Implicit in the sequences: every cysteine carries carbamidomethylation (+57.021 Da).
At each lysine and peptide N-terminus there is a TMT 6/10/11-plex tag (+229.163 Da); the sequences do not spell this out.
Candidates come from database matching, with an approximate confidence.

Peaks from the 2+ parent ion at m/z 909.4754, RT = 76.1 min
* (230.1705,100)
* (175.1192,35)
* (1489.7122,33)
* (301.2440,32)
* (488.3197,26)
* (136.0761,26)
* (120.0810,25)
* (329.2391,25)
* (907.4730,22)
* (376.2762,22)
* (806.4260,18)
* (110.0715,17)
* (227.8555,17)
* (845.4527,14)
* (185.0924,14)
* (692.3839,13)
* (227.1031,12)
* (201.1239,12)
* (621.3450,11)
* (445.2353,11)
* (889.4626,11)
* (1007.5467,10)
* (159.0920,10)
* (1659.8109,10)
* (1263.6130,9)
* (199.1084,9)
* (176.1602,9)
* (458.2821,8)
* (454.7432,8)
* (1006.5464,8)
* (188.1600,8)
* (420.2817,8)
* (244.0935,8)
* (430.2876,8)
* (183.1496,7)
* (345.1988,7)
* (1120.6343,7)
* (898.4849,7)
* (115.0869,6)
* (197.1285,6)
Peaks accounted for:
m/z 175.1192: y1 +R
m/z 488.3197: y4 +TVI
m/z 1263.6130: y11
m/z 1489.7122: y13 +PE
m/z 329.2391: b1 +V
m/z 898.4849: b7
m/z 301.2440: a1
m/z 159.0920: immonium W
m/z 230.1705: tag ion
Matches:
- VPEANSAWMDTVIR (0.90)
Formula: C77[13C]4H129N20[15N]O24S
Theoretical neutral mass: 1816.9345 Da
Explained intensity: 43%
Precursor neutral mass: 1816.936 Da
Residues the ladder does not order: P2-E3, A4-A7, W8-D10, T11-I13

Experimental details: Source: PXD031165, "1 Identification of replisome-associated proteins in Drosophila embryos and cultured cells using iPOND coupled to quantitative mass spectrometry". Taxonomy: Drosophila melanogaster. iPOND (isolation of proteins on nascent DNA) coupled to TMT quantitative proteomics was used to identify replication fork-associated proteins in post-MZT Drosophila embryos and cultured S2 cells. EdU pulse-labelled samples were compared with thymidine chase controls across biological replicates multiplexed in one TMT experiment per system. Sample details: extract: iPOND streptavidin pull-down of EdU-labelled nascent chromatin; multiplexed conditions: EdU pulse and thymidine chase replicates. Enzyme: trypsin. Peptides were fragmented with HCD.